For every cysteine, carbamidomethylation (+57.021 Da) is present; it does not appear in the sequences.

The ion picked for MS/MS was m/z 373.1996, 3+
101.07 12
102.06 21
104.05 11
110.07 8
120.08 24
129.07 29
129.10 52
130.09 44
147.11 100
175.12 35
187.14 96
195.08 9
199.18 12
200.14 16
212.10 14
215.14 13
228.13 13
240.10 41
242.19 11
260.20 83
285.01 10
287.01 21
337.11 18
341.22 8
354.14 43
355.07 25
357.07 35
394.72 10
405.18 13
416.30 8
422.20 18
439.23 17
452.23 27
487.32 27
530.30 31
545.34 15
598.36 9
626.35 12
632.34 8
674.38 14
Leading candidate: TLDNEELKR (confidence 99%)
Modified residues: none
Formula: C46H80N14O18
Theoretical neutral mass: 1116.5775 Da
Error: -0.5 ppm
Share of listed intensity explained: 24%
Cleavages seen: 5 of 8
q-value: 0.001
Protein match: Microtubule-associated tumor suppressor candidate 2 homolog (Mtus2, Q3UHD3)
Residues: 164-172
Species: Mus musculus
Observed mass: 1116.577 Da
Peaks accounted for: 102.06 (Imm-E), 175.12 (y1), 187.14 (a2), 200.14 (y3-NH3++), 215.14 (b2), 394.72 (y6++), 452.23 (y7++), 545.34 (y4), 674.38 (y5)

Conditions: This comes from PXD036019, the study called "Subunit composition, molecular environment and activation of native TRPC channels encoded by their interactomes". The study covers Mus musculus and Rattus norvegicus. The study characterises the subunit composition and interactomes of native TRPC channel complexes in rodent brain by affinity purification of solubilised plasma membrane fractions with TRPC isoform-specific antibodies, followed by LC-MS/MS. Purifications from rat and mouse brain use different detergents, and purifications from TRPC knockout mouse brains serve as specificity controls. The sample: material: brain plasma membrane-enriched fraction; genotype: TRPC1 knockout; treatment: affinity purification with anti-TRPC1 antibodies (1A+1B); extract: solubilised in ComplexioLyte CL-91. Protease used: trypsin.